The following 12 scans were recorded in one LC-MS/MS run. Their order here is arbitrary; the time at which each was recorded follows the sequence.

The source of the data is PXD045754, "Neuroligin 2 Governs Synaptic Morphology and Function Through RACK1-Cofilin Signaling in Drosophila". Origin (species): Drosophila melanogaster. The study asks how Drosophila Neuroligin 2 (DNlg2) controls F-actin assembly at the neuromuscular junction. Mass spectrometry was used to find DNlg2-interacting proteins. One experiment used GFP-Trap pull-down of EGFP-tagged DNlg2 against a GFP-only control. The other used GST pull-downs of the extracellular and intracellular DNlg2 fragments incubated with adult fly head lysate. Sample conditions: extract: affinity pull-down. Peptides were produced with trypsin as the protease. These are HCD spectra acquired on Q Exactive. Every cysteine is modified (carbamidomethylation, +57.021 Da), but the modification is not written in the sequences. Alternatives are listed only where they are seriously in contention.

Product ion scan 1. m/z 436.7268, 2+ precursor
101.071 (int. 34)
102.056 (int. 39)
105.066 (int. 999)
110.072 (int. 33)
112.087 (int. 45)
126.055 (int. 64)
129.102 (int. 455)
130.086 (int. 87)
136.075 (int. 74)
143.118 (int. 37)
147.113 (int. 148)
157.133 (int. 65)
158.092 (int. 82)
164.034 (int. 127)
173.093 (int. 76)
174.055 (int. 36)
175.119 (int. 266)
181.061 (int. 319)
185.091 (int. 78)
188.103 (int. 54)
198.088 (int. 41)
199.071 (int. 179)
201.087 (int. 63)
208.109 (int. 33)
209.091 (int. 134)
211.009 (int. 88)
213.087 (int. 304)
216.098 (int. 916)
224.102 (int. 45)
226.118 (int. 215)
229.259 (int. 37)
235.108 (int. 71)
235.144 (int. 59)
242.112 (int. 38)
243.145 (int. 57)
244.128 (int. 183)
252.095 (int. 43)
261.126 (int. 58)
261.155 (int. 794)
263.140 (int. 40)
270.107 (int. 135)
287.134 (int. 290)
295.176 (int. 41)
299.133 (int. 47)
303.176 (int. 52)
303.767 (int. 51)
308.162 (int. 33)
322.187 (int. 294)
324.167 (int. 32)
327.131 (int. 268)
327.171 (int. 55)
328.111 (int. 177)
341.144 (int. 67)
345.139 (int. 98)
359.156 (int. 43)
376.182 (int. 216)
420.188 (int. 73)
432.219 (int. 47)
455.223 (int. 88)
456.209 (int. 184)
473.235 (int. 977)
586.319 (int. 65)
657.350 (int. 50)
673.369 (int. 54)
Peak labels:
147.113,y1 +K
261.155,y2 +N
376.182,y3 +D
473.235,y4 +P
586.319,y5 +L
657.350,y6 +A
216.098,b2 +SQ
287.134,b3 +A
129.102,y1-H2O
130.086,y1-NH3
243.145,y2-H2O
244.128,y2-NH3
359.156,y3-NH3
455.223,y4-H2O
456.209,y4-NH3
198.088,b2-H2O
199.071,b2-NH3
270.107,b3-NH3
188.103,a2
185.091,int PD-CO
213.087,int PD
327.131,int PDN
101.071,Q immonium
Plausible peptides:
#1 SQALPDNK (0.99)
Retention time: 13.4 min

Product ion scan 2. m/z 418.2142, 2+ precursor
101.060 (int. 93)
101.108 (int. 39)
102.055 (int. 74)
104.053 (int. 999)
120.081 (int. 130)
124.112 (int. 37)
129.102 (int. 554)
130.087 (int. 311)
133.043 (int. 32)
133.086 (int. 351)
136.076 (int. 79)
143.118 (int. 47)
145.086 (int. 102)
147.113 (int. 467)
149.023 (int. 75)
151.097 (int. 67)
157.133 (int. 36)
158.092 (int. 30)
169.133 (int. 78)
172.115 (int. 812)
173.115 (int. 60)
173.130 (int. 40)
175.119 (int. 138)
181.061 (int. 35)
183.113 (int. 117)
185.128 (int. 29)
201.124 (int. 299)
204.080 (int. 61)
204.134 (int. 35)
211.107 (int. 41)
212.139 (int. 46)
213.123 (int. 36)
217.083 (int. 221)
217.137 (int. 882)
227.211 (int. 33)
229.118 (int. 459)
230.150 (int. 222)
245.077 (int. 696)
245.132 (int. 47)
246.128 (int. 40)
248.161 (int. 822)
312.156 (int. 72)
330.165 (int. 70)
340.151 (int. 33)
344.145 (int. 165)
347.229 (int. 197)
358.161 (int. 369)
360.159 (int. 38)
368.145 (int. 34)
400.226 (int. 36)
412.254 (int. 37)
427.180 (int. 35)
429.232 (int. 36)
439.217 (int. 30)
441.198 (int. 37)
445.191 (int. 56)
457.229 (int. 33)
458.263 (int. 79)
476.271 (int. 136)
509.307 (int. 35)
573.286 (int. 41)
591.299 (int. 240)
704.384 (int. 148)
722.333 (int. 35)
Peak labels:
147.113,y1 +K
248.161,y2 +T
347.229,y3 +V
476.271,y4 +E
591.299,y5 +D
704.384,y6 +L
245.132,b2 +ML
360.159,b3 +D
129.102,y1-H2O
130.087,y1-NH3
230.150,y2-H2O
458.263,y4-H2O
573.286,y5-H2O
217.137,a2
173.130,int VT-CO
183.113,int VT-H2O
201.124,int VT
217.083,int DE-CO
229.118,int LD
245.077,int DE
312.156,int EVT-H2O
330.165,int EVT
340.151,int LDE-H2O
344.145,int DEV
358.161,int LDE
445.191,int DEVT
457.229,int LDEV
101.108,K immonium
102.055,E immonium
104.053,M immonium
Plausible peptides:
#1 MLDEVTK (0.99)
Retention time: 26.1 min

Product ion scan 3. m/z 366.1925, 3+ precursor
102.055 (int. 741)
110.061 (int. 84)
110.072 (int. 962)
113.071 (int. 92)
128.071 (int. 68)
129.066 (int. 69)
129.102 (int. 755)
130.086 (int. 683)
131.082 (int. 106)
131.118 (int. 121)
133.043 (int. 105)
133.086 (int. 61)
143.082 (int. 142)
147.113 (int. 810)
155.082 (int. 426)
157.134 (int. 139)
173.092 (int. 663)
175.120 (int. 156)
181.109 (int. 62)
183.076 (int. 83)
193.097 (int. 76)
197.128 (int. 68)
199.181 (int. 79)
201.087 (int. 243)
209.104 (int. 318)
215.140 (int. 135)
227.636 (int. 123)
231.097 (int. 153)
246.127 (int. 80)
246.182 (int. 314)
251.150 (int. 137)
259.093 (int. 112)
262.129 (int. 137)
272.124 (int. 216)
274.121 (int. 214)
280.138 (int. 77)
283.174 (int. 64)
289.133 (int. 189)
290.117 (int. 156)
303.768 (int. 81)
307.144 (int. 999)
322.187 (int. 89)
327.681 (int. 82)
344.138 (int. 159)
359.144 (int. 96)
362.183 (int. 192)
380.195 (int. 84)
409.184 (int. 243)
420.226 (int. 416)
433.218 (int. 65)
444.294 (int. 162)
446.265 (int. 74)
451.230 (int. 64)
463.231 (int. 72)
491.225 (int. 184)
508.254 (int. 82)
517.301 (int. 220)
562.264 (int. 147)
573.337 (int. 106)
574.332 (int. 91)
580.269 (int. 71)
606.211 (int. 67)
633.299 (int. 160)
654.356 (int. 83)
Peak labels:
147.113,y1 +K
246.182,y2 +V
446.265,y4 +AE
517.301,y5 +A
654.356,y6 +H
327.681,y6^2+
201.087,b2 +AE
580.269,b5 +ELH
129.102,y1-H2O
130.086,y1-NH3
183.076,b2-H2O
562.264,b5-H2O
633.299,b6-H2O
173.092,a2
272.124,int AAE
280.138,int HAA
322.187,int LHA
362.183,int ELH-H2O
380.195,int ELH
409.184,int HAAE
451.230,int ELHA
102.055,E immonium
110.072,H immonium
Plausible peptides:
#1 AEELHAAEVK (0.99)
Retention time: 20.4 min

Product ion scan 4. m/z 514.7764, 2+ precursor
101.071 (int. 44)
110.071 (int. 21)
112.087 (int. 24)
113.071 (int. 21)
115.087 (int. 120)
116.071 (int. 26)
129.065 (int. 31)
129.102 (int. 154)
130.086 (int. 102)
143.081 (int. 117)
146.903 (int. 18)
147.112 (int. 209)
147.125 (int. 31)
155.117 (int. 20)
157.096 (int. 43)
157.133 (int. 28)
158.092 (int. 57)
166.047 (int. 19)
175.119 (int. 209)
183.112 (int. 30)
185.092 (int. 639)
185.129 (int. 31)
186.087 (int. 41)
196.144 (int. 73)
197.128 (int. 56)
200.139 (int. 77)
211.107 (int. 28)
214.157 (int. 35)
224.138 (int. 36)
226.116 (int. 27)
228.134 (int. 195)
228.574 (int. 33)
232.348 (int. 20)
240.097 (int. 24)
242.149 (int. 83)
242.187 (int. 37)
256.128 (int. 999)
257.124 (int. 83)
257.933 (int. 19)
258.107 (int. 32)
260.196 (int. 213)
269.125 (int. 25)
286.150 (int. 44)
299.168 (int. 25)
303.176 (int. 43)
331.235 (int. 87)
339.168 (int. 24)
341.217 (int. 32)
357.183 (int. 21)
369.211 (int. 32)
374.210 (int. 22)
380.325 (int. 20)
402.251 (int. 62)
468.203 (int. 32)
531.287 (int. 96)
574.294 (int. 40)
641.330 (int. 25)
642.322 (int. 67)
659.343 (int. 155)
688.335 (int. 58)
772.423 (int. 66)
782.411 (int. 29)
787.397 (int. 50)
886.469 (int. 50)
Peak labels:
175.119,y1 +R
303.176,y2 +Q
402.251,y3 +V
531.287,y4 +E
659.343,y5 +Q
772.423,y6 +L
886.469,y7 +N
143.081,b2 +AA
257.124,b3 +N
158.092,y1-NH3
286.150,y2-NH3
641.330,y5-H2O
642.322,y5-NH3
240.097,b3-NH3
115.087,a2
299.168,int ANL
101.071,Q immonium
112.087,R-NH3 immonium
Plausible peptides:
#1 AANLQEVQR (0.99)
Retention time: 20.6 min

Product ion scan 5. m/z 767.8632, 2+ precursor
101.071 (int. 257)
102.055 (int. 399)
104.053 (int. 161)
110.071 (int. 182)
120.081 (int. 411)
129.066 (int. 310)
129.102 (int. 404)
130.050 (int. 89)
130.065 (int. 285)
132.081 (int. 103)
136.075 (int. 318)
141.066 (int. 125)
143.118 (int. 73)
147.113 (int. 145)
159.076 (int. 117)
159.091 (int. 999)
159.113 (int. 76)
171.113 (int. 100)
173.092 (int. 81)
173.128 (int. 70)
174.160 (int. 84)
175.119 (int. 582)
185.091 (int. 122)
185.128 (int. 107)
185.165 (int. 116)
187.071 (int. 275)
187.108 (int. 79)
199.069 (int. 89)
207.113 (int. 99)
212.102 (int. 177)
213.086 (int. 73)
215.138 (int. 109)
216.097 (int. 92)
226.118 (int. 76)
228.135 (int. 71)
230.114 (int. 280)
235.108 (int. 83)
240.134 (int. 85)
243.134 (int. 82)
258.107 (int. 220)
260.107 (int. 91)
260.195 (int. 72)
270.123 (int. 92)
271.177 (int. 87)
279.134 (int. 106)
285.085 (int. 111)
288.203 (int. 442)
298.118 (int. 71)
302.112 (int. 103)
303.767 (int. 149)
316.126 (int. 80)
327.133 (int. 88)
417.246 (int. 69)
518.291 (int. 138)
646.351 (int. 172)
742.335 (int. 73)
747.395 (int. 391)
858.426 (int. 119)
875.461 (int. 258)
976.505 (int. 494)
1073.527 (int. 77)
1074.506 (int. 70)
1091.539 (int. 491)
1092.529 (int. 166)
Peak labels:
175.119,y1 +R
288.203,y2 +I
417.246,y3 +E
518.291,y4 +T
646.351,y5 +Q
747.395,y6 +T
875.461,y7 +Q
976.505,y8 +T
1091.539,y9 +D
129.066,b2 +AG
258.107,b3 +E
271.177,y2-NH3
858.426,y7-NH3
1073.527,y9-H2O
1074.506,y9-NH3
101.071,a2
230.114,a3
159.076,int GE-CO
187.071,int GE
215.138,int EI-CO
243.134,int EI
298.118,int EW-H2O
302.112,int WD
316.126,int EW
102.055,E immonium
159.091,W immonium
Plausible peptides:
#1 AGEWDTQTQTEIR (0.99)
Retention time: 51.0 min

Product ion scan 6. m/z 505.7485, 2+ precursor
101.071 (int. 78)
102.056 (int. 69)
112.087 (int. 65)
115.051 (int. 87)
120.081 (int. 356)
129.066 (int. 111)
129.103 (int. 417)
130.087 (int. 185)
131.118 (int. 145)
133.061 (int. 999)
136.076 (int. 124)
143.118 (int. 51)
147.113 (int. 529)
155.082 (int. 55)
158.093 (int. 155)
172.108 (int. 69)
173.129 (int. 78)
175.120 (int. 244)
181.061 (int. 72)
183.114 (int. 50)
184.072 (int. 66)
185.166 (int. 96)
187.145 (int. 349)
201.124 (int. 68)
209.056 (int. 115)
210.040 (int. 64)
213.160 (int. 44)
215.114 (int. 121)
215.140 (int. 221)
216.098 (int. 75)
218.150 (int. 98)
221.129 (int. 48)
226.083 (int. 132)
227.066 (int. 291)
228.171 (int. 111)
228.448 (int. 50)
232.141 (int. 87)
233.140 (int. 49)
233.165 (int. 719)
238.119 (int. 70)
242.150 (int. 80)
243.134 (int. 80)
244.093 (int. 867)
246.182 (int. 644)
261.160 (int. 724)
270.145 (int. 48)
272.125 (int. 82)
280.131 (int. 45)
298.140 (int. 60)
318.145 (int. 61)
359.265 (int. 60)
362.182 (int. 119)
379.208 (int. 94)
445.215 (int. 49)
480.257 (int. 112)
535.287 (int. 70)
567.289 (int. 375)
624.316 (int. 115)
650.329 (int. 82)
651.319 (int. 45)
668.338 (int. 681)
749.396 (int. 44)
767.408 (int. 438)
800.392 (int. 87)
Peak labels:
175.120,y1 +R
232.141,y2 +G
379.208,y3 +F
480.257,y4 +T
567.289,y5 +S
668.338,y6 +T
767.408,y7 +V
244.093,b2 +DQ
158.093,y1-NH3
215.114,y2-NH3
362.182,y3-NH3
650.329,y6-H2O
749.396,y7-H2O
226.083,b2-H2O
227.066,b2-NH3
216.098,a2
101.071,Q immonium
112.087,R-NH3 immonium
120.081,F immonium
Plausible peptides:
#1 DQVTSTFGR (0.99)
Retention time: 29.5 min

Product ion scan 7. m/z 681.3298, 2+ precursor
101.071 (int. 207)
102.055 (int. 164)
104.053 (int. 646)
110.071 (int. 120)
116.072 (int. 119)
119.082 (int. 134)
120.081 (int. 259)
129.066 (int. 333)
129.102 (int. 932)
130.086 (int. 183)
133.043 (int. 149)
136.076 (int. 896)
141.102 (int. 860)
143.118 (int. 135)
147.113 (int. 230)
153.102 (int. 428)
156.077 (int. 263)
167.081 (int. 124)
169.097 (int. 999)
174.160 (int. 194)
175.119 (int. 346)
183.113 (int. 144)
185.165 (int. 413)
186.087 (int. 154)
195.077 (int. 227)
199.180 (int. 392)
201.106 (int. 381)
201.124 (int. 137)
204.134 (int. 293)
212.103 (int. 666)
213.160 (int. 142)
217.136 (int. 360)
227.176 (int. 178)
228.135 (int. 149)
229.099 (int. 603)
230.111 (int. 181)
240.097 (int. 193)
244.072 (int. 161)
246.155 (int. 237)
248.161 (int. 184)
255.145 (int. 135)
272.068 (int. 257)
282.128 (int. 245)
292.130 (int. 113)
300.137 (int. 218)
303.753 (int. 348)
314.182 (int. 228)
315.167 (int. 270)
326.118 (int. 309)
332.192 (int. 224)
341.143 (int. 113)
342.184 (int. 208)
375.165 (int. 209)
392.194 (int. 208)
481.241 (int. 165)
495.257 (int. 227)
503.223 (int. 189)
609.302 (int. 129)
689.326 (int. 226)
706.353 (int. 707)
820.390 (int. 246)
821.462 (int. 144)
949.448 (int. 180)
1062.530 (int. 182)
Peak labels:
147.113,y1 +K
204.134,y2 +G
332.192,y3 +Q
495.257,y4 +Y
609.302,y5 +N
706.353,y6 +P
820.390,y7 +N
949.448,y8 +E
1062.530,y9 +I
169.097,b2 +AP
300.137,b3 +M
129.102,y1-H2O
130.086,y1-NH3
314.182,y3-H2O
315.167,y3-NH3
689.326,y6-NH3
282.128,b3-H2O
141.102,a2
342.184,int PMI
375.165,int PNY
503.223,int PNYQ
101.071,Q immonium
102.055,E immonium
104.053,M immonium
136.076,Y immonium
Plausible peptides:
#1 APMIENPNYQGK (0.99)
Retention time: 45.6 min

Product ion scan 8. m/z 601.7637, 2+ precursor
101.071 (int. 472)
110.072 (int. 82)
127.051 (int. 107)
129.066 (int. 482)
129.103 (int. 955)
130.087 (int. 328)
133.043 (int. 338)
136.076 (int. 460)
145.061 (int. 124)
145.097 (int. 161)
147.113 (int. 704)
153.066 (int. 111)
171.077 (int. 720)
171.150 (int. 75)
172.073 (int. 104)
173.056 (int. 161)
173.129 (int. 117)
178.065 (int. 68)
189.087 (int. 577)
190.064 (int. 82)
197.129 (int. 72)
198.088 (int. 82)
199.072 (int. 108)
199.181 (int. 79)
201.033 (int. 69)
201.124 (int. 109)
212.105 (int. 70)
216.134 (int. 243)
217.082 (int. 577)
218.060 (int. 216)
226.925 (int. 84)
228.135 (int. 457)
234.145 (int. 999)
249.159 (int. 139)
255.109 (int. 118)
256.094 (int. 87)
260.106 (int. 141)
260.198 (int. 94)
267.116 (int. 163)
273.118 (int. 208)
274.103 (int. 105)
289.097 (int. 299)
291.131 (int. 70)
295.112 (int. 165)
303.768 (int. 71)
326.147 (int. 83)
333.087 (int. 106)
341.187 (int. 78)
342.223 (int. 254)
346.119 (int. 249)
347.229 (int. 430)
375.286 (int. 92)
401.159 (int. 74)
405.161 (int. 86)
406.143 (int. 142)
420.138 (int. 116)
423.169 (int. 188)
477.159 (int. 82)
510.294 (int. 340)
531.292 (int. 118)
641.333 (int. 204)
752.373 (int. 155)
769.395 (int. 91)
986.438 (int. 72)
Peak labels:
147.113,y1 +K
234.145,y2 +S
347.229,y3 +L
510.294,y4 +Y
641.333,y5 +M
769.395,y6 +Q
986.438,y8 +GC
217.082,b2 +TD
274.103,b3 +G
129.103,y1-H2O
130.087,y1-NH3
216.134,y2-H2O
752.373,y6-NH3
199.072,b2-H2O
256.094,b3-H2O
189.087,a2
333.087,int DGC
346.119,int GCQ
420.138,int CQM
423.169,int QMY
477.159,int GCQM
101.071,Q immonium
133.043,C(cam) immonium
136.076,Y immonium
Plausible peptides:
#1 TDGCQMYLSK (0.99)
Retention time: 29.9 min

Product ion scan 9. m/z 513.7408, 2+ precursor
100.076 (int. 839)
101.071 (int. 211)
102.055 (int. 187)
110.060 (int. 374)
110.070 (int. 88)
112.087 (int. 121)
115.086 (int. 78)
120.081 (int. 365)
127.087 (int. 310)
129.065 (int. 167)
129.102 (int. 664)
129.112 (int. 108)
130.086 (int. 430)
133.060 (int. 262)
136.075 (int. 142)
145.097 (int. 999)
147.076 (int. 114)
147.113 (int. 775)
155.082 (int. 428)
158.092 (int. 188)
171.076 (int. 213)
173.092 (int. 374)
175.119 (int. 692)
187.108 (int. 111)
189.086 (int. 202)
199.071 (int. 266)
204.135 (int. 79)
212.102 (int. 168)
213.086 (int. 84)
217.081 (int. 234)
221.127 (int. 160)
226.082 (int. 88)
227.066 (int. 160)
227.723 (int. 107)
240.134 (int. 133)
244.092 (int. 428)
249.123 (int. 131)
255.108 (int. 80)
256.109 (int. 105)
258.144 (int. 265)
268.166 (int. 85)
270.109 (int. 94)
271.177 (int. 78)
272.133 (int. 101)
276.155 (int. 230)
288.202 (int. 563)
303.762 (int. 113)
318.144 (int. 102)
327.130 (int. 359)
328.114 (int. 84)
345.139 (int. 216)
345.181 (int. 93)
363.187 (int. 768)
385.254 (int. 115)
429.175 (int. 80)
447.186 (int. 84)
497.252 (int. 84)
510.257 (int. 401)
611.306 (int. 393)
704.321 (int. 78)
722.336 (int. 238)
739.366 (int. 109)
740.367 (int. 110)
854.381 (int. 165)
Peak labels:
147.113,y1 +K
276.155,y2 +E
363.187,y3 +S
510.257,y4 +F
611.306,y5 +T
739.366,y6 +Q
854.381,y7 +D
173.092,b2 +AT
129.102,y1-H2O
130.086,y1-NH3
258.144,y2-H2O
345.181,y3-H2O
722.336,y6-NH3
155.082,b2-H2O
270.109,b3-H2O
145.097,a2
327.130,int TDQ-H2O
345.139,int TDQ
101.071,Q immonium
102.055,E immonium
120.081,F immonium
Plausible peptides:
#1 ATDQTFSEK (0.99)
Retention time: 16.6 min

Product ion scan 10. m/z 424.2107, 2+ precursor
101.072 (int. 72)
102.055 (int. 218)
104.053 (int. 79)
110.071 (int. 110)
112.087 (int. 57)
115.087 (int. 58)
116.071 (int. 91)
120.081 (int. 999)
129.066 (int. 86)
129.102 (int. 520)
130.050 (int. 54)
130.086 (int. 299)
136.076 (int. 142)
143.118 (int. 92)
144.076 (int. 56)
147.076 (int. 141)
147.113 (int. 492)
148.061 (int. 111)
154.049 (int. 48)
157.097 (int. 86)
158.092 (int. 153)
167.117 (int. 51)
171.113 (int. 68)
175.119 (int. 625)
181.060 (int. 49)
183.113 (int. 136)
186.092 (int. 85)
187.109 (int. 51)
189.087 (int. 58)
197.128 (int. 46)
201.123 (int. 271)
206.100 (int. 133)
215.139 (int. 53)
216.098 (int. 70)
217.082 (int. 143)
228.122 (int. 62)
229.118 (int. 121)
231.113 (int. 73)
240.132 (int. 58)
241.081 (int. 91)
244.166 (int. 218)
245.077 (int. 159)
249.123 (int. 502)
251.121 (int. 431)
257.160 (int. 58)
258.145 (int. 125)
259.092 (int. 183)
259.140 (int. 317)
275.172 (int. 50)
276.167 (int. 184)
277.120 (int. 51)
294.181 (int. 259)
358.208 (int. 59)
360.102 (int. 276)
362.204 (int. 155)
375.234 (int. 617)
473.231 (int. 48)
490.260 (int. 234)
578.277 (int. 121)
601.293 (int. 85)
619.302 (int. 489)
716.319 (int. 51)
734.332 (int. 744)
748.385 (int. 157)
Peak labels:
175.119,y1 +R
276.167,y2 +T
375.234,y3 +V
490.260,y4 +D
619.302,y5 +E
734.332,y6 +D
229.118,b2 +ID
158.092,y1-NH3
259.140,y2-NH3
358.208,y3-NH3
473.231,y4-NH3
601.293,y5-H2O
716.319,y6-H2O
201.123,a2
360.102,int DED
102.055,E immonium
112.087,R-NH3 immonium
Plausible peptides:
#1 IDEDVTR (0.99)
Retention time: 17.3 min

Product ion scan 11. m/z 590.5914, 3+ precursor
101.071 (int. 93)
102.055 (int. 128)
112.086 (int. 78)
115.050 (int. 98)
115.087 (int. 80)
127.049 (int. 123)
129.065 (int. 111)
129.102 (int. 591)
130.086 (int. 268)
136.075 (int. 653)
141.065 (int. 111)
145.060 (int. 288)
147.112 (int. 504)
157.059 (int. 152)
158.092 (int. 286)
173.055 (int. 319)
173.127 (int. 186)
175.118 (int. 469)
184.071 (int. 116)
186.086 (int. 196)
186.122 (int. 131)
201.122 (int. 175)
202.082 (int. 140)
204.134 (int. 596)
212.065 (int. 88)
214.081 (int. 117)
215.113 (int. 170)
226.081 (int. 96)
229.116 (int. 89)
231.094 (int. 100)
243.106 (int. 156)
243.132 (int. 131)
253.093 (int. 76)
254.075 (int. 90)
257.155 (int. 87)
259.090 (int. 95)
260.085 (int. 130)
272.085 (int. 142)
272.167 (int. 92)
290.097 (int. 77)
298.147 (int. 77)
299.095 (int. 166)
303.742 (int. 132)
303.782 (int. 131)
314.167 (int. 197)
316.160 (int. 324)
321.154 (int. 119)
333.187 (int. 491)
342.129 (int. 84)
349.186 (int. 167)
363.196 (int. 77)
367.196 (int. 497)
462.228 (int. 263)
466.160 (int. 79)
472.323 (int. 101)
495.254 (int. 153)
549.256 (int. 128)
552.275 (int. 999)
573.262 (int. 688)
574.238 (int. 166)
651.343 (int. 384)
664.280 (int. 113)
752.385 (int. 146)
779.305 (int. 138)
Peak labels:
147.112,y1 +K
204.134,y2 +G
367.196,y3 +Y
495.254,y5 +GA
552.275,y6 +G
651.343,y7 +V
752.385,y8 +T
173.055,b2 +DG
260.085,b3 +S
129.102,y1-H2O
130.086,y1-NH3
186.122,y2-H2O
349.186,y3-H2O
299.095,b4-H2O
145.060,a2
184.071,int GSG-H2O
186.086,int GGA
202.082,int GSG
243.106,int GGQ
101.071,Q immonium
136.075,Y immonium
Plausible peptides:
#1 DGSGGQNSNNSTVGGAYGK (0.90)
Retention time: 16.1 min

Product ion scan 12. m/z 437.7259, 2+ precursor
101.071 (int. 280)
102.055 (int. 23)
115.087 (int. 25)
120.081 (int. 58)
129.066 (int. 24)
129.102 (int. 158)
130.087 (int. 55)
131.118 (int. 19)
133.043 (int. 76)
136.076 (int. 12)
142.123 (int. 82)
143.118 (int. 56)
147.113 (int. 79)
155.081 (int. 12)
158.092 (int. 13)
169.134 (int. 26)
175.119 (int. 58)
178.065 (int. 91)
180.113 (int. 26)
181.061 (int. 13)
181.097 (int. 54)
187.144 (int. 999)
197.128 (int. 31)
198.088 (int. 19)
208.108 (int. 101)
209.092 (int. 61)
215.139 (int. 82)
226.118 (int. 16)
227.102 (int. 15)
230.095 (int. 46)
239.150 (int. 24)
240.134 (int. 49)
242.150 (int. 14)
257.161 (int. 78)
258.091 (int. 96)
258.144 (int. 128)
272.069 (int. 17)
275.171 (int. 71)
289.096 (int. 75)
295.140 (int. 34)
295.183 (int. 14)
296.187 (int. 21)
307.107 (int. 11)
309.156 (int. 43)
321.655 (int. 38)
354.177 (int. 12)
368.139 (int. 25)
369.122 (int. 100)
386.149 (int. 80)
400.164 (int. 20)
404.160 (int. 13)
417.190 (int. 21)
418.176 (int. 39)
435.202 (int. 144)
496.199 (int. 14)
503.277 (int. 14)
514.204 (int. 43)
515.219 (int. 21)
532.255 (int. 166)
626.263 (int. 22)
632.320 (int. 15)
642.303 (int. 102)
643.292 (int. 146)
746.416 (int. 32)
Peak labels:
147.113,y1 +K
275.171,y2 +Q
435.202,y3 +C
532.255,y4 +P
215.139,b2 +TI
129.102,y1-H2O
130.087,y1-NH3
257.161,y2-H2O
258.144,y2-NH3
417.190,y3-H2O
418.176,y3-NH3
643.292,y5-NH3
197.128,b2-H2O
187.144,a2
226.118,int QP
230.095,int PC-CO
242.150,int IQ
258.091,int PC
289.096,int CQ
386.149,int QPC
514.204,int QPCQ
101.071,Q immonium
133.043,C(cam) immonium
Plausible peptides:
#1 TIQPCQK (0.99)
Retention time: 11.8 min